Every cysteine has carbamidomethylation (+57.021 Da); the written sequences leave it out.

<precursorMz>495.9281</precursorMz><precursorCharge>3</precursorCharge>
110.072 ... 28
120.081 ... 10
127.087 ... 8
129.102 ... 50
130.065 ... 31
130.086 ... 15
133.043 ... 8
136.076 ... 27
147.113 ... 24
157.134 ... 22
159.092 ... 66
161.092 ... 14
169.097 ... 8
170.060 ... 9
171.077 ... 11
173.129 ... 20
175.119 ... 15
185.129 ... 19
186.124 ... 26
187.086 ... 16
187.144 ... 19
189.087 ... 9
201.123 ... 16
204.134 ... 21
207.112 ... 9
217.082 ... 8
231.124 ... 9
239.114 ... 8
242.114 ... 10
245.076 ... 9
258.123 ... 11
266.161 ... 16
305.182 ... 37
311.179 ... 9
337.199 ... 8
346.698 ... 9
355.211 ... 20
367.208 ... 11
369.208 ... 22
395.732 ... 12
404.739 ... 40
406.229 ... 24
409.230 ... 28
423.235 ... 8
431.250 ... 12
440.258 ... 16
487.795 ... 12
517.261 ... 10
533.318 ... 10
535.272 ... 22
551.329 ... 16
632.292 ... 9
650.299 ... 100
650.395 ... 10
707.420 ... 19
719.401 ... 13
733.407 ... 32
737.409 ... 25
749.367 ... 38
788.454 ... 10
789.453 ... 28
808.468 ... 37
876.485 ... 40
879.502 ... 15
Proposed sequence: KHTLAWVDETTGK 0.99
Modifications: none | Calculated mass: 1484.7623 Da | Matched intensity: 46% | Backbone bonds with an ion: 10 of 12 | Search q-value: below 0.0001 | Observed mass: 1484.762 Da
Assignments: imm(H) (110.07); y1-H2O (129.10); y1-NH3 (130.09); y1 (147.11); imm(W) (159.09); y2-H2O (186.12); y2 (204.13); b2 (266.16); y3 (305.18); b3 (367.21); b6²⁺ (369.21); y4 (406.23); HTLA internal (423.24); y5-H2O (517.26); b5-H2O (533.32); y5 (535.27); b5 (551.33); y6-H2O (632.29); y6 (650.30); b6-H2O (719.40); b6 (737.41); y7 (749.37)

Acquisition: This one is from Nematostella vectensis. The protein sample was treated with trypsin for digestion. Data were collected with HCD fragmentation on Q Exactive.